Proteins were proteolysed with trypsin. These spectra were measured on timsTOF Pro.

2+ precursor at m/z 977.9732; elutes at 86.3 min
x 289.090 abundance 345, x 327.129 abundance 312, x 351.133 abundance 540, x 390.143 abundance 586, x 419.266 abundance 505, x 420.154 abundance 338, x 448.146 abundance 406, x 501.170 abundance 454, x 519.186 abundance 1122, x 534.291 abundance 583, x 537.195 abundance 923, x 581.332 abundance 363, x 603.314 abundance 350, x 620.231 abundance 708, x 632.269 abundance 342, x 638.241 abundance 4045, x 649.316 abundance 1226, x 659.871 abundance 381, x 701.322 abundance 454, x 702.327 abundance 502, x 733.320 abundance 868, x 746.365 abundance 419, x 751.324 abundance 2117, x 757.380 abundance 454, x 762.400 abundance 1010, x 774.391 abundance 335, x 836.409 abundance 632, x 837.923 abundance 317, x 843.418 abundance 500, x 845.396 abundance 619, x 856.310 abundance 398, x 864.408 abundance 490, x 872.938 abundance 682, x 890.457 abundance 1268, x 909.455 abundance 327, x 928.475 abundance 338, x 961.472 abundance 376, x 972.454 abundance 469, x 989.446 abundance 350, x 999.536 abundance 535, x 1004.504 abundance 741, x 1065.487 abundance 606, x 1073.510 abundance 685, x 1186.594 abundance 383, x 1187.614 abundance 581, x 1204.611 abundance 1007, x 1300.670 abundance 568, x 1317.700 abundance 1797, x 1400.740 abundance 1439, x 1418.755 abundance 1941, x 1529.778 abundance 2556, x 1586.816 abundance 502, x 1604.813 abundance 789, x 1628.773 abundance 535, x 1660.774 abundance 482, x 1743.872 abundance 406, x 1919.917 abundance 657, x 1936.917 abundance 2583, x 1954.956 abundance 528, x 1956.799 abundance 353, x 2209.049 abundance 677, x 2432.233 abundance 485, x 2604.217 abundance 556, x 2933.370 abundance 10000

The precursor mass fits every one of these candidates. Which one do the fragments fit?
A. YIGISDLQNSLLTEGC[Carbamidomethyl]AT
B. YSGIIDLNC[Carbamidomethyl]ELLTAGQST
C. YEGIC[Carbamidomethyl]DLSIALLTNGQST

Answer A: YIGISDLQNSLLTEGC[Carbamidomethyl]AT.

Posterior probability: 0.99
Fragment annotation: {"y_3": 351.133, "y_5": 537.195, "y_6": 638.241, "y_7": 751.324, "y_8": 864.408, "y_10": 1065.487, "b_5": 534.291, "b_6": 649.316, "b_7": 762.400, "b_8": 890.457, "b_9": 1004.504, "b_11": 1204.611, "b_12": 1317.700, "b_13": 1418.755, "b_15": 1604.813, "y_4-18": 390.143, "y_5-18": 519.186, "y_6-18": 620.231, "y_7-18": 733.320, "y_16-18": 1660.774, "b_10-18": 1073.510, "b_11-18": 1186.594, "b_12-17": 1300.670, "b_13-18": 1400.740, "b_14-18": 1529.778, "b_15-18": 1586.816, "TEGC[Carbamidomethyl] internal": 448.146}